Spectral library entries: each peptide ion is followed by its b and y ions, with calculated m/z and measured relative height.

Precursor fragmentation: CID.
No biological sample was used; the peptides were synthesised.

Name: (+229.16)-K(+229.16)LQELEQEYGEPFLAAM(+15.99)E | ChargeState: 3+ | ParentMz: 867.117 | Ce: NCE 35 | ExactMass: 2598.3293
|质荷比|相对强度|归属|
|-----|-----|-----|
|295.096|54|y2|
|366.133|54|y3|
|437.170|54|y4|
|550.254|43|y5|
|587.428|21|b1|
|600.374|43|b6++|
|664.403|32|b7++|
|697.323|11|y6|
|700.512|21|b2|
|728.924|86|b8++|
|794.375|430|y7|
|810.456|183|b9++|
|828.571|21|b3|
|838.967|97|b10++|
|903.488|1000|b11++|
|923.418|11|y8|
|980.439|43|y9|
|1025.548|323|b13++|
|1082.091|591|b14++|
|1117.609|677|b15++|
|1143.503|32|y10|
|1153.128|581|b16++|
|1226.645|21|b17++|

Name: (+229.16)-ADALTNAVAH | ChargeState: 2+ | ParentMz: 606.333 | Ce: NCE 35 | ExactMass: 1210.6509
|质荷比|相对强度|归属|
|-----|-----|-----|
|227.114|240|y2|
|301.207|40|b1|
|326.182|40|y3|
|397.219|20|y4|
|398.719|10|y8++|
|416.234|110|b2|
|487.271|50|b3|
|511.262|40|y5|
|600.355|100|b4|
|701.403|70|b5|
|725.394|20|y7|
|796.431|80|y8|
|815.446|90|b6|
|886.483|340|b7|
|911.458|20|y9|
|985.552|710|b8|
|1056.589|1000|b9|

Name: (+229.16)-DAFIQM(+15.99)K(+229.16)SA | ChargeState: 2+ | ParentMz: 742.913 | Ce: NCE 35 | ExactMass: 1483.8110
|质荷比|相对强度|归属|
|-----|-----|-----|
|345.197|876|b1|
|416.234|423|b2|
|534.345|402|y3|
|535.299|402|y7++|
|563.303|917|b3|
|570.818|10|y8++|
|654.873|711|b7++|
|676.387|1000|b4|
|681.380|309|y4|
|698.389|711|b8++|
|804.445|680|b5|
|809.439|464|y5|
|922.523|423|y6|
|951.481|144|b6|
|1069.591|340|y7|
|1140.628|649|y8|

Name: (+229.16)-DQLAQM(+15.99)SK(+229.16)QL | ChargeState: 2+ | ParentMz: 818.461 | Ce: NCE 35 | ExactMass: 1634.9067
|质荷比|相对强度|归属|
|-----|-----|-----|
|345.197|333|b1|
|473.256|167|b2|
|586.340|167|b3|
|657.377|500|b4|
|688.884|333|b8++|
|704.450|333|y4|
|752.913|500|b9++|
|785.435|1000|b5|
|1291.724|167|y9|

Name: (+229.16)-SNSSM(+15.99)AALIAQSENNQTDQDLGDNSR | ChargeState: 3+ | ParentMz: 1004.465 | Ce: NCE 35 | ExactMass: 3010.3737
|质荷比|相对强度|归属|
|-----|-----|-----|
|331.167|10|y6++|
|376.194|130|y3|
|431.245|30|b2|
|491.221|80|y4|
|548.242|550|y5|
|560.747|30|y10++|
|661.326|250|y6|
|681.798|20|y12++|
|738.819|50|y13++|
|752.345|50|b5|
|776.353|230|y7|
|803.340|40|y14++|
|823.382|50|b6|
|846.856|80|y15++|
|894.419|260|b7|
|904.412|180|y8|
|910.886|30|y16++|
|1007.503|120|b8|
|1019.439|130|y9|
|1059.488|10|y19++|
|1095.007|10|y20++|
|1120.587|1000|b9|
|1191.624|200|b10|
|1248.545|80|y11|
|1291.075|30|y24++|
|1319.683|280|b11|
|1362.588|120|y12|
|1406.715|50|b12|
|1476.631|60|y13|
|1535.757|40|b13|
|1605.674|40|y14|
|1649.800|40|b14|
|1692.706|30|y15|
|1763.843|10|b15|
|1891.902|40|b16|

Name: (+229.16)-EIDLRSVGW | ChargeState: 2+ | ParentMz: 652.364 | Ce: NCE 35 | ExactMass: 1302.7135
|质荷比|相对强度|归属|
|-----|-----|-----|
|205.097|10|y1|
|262.119|20|y2|
|359.213|50|b1|
|428.758|50|b5++|
|448.219|10|y4|
|472.297|80|b2|
|473.261|10|y8++|
|521.808|30|b7++|
|550.319|200|b8++|
|587.324|1000|b3|
|604.320|30|y5|
|700.408|30|b4|
|717.404|1000|y6|
|832.431|30|y7|
|856.509|30|b5|
|945.515|50|y8|
|1099.631|10|b8|

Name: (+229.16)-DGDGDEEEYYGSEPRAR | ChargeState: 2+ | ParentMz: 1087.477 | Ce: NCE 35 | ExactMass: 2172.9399
|质荷比|相对强度|归属|
|-----|-----|-----|
|345.197|40|b1|
|499.310|200|y4|
|517.246|230|b3|
|574.267|10|b4|
|678.813|20|y11++|
|689.294|270|b5|
|743.334|100|y12++|
|772.406|30|y7|
|800.847|20|y13++|
|818.337|40|b6|
|829.358|380|y14++|
|915.382|1000|y16++|
|935.469|30|y8|
|947.379|30|b7|
|964.903|30|b15++|
|1000.421|80|b16++|
|1076.422|30|b8|
|1098.533|60|y9|
|1227.575|50|y10|
|1239.485|30|b9|
|1356.618|60|y11|
|1402.548|20|b10|
|1459.570|10|b11|
|1485.661|320|y12|
|1657.709|310|y14|
|1675.645|160|b13|
|1829.757|60|y16|
|1999.835|20|b16|

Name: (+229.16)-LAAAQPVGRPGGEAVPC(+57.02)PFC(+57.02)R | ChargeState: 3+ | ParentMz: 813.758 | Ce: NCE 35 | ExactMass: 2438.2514
|质荷比|相对强度|归属|
|-----|-----|-----|
|335.150|10|y2|
|343.254|210|b1|
|414.291|210|b2|
|418.681|20|y6++|
|468.215|20|y7++|
|482.218|20|y3|
|485.328|210|b3|
|547.338|360|b9++|
|556.366|270|b4|
|568.255|10|y9++|
|579.271|120|y4|
|595.864|30|b10++|
|624.375|50|b11++|
|625.276|50|y11++|
|652.885|70|b12++|
|673.803|70|y12++|
|684.424|550|b5|
|717.407|330|b13++|
|739.301|70|y5|
|751.853|80|y13++|
|752.925|410|b14++|
|780.364|150|y14++|
|781.477|450|b6|
|802.460|370|b15++|
|829.898|40|y15++|
|836.354|320|y6|
|850.986|30|b16++|
|878.424|540|y16++|
|880.545|90|b7|
|931.001|200|b17++|
|935.423|60|y7|
|937.567|60|b8|
|942.454|90|y17++|
|977.972|320|y18++|
|979.528|30|b18++|
|1006.460|200|y8|
|1013.491|460|y19++|
|1049.010|1000|y20++|
|1053.062|120|b19++|
|1093.668|30|b9|
|1133.077|180|b20++|
|1135.502|30|y9|
|1190.721|10|b10|
|1192.524|30|y10|
|1249.545|20|y11|
|1346.598|320|y12|
|1433.806|10|b13|
|1603.912|50|b15|

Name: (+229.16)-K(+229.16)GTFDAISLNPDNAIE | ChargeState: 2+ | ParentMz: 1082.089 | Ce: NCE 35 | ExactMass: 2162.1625
|质荷比|相对强度|归属|
|-----|-----|-----|
|587.428|60|b1|
|639.877|100|b8++|
|658.304|170|y6|
|696.419|90|b9++|
|745.497|30|b3|
|753.440|350|b10++|
|772.347|60|y7|
|801.966|90|b11++|
|859.480|580|b12++|
|885.431|20|y8|
|892.566|40|b4|
|916.501|240|b13++|
|952.020|780|b14++|
|972.463|30|y9|
|1007.593|660|b5|
|1008.562|1000|b15++|
|1156.584|40|y11|
|1191.714|420|b7|
|1278.746|90|b8|
|1391.830|240|b9|
|1505.873|640|b10|
|1717.953|10|b12|

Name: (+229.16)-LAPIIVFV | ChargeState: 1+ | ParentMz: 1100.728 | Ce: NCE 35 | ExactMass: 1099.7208
|质荷比|相对强度|归属|
|-----|-----|-----|
|343.254|90|b1|
|414.291|230|b2|
|511.344|50|b3|
|590.391|70|y5|
|624.428|280|b4|
|687.444|60|y6|
|737.512|670|b5|
|758.481|60|y7|
|836.581|1000|b6|
|983.649|730|b7|